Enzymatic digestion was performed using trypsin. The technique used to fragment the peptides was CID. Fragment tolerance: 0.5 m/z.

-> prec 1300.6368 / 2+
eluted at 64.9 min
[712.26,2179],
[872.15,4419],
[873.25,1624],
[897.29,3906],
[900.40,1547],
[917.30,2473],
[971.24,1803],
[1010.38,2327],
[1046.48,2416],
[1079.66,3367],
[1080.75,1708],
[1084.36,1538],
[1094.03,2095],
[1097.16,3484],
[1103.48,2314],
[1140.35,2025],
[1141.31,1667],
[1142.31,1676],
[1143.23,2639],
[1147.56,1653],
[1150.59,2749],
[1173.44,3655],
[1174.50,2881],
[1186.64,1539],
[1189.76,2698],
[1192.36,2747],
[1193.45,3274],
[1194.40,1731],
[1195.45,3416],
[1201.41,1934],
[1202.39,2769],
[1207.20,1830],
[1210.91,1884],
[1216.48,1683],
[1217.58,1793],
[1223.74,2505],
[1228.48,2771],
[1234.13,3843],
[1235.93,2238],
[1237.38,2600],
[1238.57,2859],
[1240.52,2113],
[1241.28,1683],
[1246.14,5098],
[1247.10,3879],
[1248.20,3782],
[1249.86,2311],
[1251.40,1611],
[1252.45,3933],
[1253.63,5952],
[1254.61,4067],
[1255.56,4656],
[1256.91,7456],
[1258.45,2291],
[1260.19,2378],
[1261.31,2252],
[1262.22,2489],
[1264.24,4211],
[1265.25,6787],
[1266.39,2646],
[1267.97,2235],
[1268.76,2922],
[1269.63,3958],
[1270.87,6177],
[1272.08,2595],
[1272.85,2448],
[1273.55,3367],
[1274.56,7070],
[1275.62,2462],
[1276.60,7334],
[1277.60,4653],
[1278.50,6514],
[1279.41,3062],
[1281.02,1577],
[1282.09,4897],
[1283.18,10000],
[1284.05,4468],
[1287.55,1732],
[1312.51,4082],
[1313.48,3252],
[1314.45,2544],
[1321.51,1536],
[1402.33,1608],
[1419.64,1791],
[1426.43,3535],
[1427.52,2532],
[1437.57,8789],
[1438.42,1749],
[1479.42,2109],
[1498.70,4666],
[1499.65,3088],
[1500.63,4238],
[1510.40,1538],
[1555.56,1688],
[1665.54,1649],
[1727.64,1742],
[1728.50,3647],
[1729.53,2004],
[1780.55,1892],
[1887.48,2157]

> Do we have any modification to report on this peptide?
Yes. To report: carbamidomethylation on C16.

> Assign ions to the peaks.
712.26 y7, 872.15 y8, 873.25 y8 isotope, 900.40 b8-NH3, 917.30 b8, 971.24 y9, 1094.03 y19++, 1193.45 y21++, 1312.51 y12, 1313.48 y12 isotope, 1426.43 y13, 1427.52 y13 isotope, 1500.63 b13, 1555.56 y14

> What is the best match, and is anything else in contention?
{"TLQALQYVQENPDEVC[Carbamidomethyl]PAGWKPG": "90%"}

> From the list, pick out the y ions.
y7, y8, y9, y12, y13, y14, y19 and y21.

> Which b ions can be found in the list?
b8 and b13.

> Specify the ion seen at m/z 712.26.
The peak at m/z 712.26 is assigned to y7, which represents the last 7 residues (PAGWKPG), charge 1+.

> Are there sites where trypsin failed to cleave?
No, none.